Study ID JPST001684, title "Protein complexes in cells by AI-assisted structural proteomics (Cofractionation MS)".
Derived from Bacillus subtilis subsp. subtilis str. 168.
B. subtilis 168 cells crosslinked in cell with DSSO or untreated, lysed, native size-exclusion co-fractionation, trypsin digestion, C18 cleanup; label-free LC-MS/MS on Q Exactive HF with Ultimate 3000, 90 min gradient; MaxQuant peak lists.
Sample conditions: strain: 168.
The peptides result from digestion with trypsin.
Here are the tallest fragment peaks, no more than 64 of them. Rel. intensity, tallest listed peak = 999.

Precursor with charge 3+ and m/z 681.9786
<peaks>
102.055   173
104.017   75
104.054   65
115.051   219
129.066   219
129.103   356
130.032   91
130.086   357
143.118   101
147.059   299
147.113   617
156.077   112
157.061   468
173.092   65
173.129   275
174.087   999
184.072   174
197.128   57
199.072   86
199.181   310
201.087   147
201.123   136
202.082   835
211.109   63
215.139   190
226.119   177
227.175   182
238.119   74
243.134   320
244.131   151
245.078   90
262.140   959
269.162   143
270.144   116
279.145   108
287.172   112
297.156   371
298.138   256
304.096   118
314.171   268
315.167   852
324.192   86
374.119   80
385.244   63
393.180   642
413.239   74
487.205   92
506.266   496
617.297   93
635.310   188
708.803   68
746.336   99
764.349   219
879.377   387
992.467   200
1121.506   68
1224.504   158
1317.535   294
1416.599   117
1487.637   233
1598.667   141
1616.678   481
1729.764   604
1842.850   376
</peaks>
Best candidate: NSLIEAVC[+71.0371]ELDEELMDK with a sodium ion in place of a proton (+21.982 Da) (unlocalised)
Probability correct: 40%
Marked peaks: {"102.055": "immonium E", "104.054": "immonium M", "129.103": "y1-H2O", "130.086": "y1-NH3", "147.113": "y1", "173.092": "EA-CO internal", "173.129": "SL-CO internal", "174.087": "a2", "184.072": "b2-H2O", "199.181": "LI-CO internal", "201.087": "EA internal", "201.123": "SL internal", "202.082": "b2", "215.139": "IE-CO internal", "227.175": "LI internal", "243.134": "IE internal", "244.131": "y2-H2O", "245.078": "DE internal", "262.140": "y2", "287.172": "a3", "297.156": "b3-H2O", "298.138": "b3-NH3", "314.171": "IEA internal", "315.167": "b3", "374.119": "DEE internal", "393.180": "y3", "413.239": "IEAV internal", "487.205": "LDEE internal", "506.266": "y4", "617.297": "y5-H2O", "635.310": "y5", "708.803": "y11(2+)", "746.336": "y6-H2O", "764.349": "y6", "879.377": "y7", "992.467": "y8", "1317.535": "y10", "1416.599": "y11", "1487.637": "y12", "1598.667": "y13-H2O", "1616.678": "y13", "1729.764": "y14", "1842.850": "y15"}